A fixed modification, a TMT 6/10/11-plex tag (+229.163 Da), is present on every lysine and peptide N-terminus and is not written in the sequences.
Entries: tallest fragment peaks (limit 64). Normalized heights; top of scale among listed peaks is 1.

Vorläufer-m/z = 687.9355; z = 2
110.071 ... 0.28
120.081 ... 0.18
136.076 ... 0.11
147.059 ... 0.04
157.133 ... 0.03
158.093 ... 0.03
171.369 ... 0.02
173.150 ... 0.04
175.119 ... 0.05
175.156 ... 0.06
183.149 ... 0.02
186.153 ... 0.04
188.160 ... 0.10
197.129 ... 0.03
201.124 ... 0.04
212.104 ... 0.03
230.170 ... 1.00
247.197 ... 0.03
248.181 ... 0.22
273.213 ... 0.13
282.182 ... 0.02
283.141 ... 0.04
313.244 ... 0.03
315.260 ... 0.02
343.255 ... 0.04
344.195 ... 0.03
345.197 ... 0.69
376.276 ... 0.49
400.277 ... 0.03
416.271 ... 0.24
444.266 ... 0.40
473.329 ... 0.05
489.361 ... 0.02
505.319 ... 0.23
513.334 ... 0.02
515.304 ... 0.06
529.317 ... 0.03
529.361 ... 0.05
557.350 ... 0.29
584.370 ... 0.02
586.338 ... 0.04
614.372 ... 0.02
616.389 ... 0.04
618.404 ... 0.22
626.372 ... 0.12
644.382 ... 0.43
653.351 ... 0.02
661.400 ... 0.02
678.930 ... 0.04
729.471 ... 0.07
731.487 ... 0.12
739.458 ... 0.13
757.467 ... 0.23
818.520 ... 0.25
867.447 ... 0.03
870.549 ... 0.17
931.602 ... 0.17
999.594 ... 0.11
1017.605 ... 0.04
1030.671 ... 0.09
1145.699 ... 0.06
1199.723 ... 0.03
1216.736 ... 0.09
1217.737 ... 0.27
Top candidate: DVLSLLEK
Estimated confidence: high
Competing matches: -
Mods: only the fixed ones; Molecular formula: C57[13C]8H113N11[15N]2O18; Precursor mass error: +2.1 ppm; Backbone bonds with an ion: 7 of 7; Source protein: 14-3-3 protein zeta/delta (YWHAZ, P63104); Cleavage: one end was not made by the enzyme; Order not fixed by the main ion series: none
Annotation: LS internal (201.124) | cleaved tag (230.170) | b1 (345.197) | y1 (376.276) | a2 (416.271) | b2 (444.266) | y2 (505.319) | b3 (557.350) | a4 (616.389) | y3 (618.404) | b4-H2O (626.372) | b4 (644.382) | p-H2O²⁺ (678.930) | a5 (729.471) | y4 (731.487) | b5-H2O (739.458) | b5 (757.467) | y5 (818.520) | b6 (870.549) | y6 (931.602) | b7 (999.594) | y7 (1030.671)

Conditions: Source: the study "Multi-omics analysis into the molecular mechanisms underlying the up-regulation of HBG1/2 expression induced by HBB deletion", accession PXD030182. Biological source: Homo sapiens. FASP trypsin digestion, 6-plex TMT labelling, HPLC peptide fractionation, TiO2 phosphopeptide enrichment; nano-LC (EASY-nLC 1000) C18 gradient with formic acid/acetonitrile, Orbitrap Exploris 480, DDA top-15 HCD. The sample: strain: HUDEP2; material: cells; mixed conditions: wild type and HBB knockout. Proteins were digested with trypsin. Fragment ions were generated by HCD.